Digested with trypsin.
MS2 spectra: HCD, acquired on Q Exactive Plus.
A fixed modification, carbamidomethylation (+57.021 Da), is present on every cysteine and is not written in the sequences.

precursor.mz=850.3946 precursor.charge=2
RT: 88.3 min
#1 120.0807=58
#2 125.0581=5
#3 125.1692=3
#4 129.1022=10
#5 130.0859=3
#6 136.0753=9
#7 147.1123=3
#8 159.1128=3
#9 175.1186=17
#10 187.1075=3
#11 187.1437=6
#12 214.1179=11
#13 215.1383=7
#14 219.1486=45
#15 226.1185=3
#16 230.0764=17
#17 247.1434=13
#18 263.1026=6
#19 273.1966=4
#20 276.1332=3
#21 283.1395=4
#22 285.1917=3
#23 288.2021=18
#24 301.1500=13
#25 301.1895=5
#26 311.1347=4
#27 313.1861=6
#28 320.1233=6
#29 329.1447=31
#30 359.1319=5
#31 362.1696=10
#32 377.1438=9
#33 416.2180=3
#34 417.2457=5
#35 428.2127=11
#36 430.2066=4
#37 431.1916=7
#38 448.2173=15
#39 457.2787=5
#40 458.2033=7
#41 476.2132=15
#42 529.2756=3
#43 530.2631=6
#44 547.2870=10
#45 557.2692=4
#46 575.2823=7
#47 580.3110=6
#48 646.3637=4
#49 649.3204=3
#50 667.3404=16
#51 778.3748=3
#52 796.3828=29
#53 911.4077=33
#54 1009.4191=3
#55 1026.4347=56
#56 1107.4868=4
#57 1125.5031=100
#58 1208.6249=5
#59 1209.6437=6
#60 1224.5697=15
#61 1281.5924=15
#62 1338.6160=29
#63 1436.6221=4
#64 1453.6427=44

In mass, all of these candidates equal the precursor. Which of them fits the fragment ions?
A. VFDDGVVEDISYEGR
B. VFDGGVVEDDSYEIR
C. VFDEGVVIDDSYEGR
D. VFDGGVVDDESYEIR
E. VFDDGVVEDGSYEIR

Choose D, VFDGGVVDDESYEIR.

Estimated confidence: firm
Fragment annotation: 120.0807 -> imm(F), 136.0753 -> imm(Y), 175.1186 -> y1, 214.1179 -> internal GGV, 219.1486 -> a2, 230.0764 -> internal DGG, 247.1434 -> b2, 263.1026 -> internal FD, 288.2021 -> y2, 313.1861 -> internal GGVV, 320.1233 -> internal FDG, 329.1447 -> internal DGGV, 362.1696 -> b3, 377.1438 -> internal FDGG, 417.2457 -> y3, 448.2173 -> a5, 458.2033 -> b5-H2O, 476.2132 -> b5, 547.2870 -> a6, 557.2692 -> b6-H2O, 575.2823 -> b6, 580.3110 -> y4, 667.3404 -> y5, 778.3748 -> y6-H2O, 796.3828 -> y6, 911.4077 -> y7, 1026.4347 -> y8, 1107.4868 -> y9-H2O, 1125.5031 -> y9, 1224.5697 -> y10, 1281.5924 -> y11, 1338.6160 -> y12, 1436.6221 -> y13-NH3, 1453.6427 -> y13